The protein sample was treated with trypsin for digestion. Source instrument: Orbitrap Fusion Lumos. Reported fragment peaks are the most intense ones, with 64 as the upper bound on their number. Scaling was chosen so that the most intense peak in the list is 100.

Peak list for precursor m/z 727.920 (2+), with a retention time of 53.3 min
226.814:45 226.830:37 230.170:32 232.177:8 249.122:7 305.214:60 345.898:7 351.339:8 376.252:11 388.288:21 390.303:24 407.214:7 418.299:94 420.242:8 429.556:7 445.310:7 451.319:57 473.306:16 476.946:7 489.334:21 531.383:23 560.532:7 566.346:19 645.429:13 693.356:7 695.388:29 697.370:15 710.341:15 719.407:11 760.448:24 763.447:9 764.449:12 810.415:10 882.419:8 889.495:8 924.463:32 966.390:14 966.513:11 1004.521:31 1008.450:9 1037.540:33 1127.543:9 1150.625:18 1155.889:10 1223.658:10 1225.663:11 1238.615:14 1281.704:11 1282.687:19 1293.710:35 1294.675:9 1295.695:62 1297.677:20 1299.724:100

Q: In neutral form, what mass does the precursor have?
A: 1453.825 Da, the result of (m/z minus 1.00728) times 2.

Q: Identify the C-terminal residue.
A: K, that is, lysine.

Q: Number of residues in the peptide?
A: 7 residues in total.

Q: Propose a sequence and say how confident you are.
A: (tmtpro)-IINDEDK(tmtpro)
ID confidence: 0.99

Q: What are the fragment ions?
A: 305.214 cleaved tag; 390.303 a1; 418.299 b1; 451.319 y1; 531.383 b2; 566.346 y2; 645.429 b3; 695.388 y3; 719.407 parent-NH3(2+); 760.448 b4; 810.415 y4; 889.495 b5; 924.463 y5; 1004.521 b6; 1037.540 y6

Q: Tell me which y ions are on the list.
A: y1, y2, y3, y4, y5 and y6.

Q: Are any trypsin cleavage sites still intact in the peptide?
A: No, none.

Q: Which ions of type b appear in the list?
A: b1, b2, b3, b4, b5 and b6.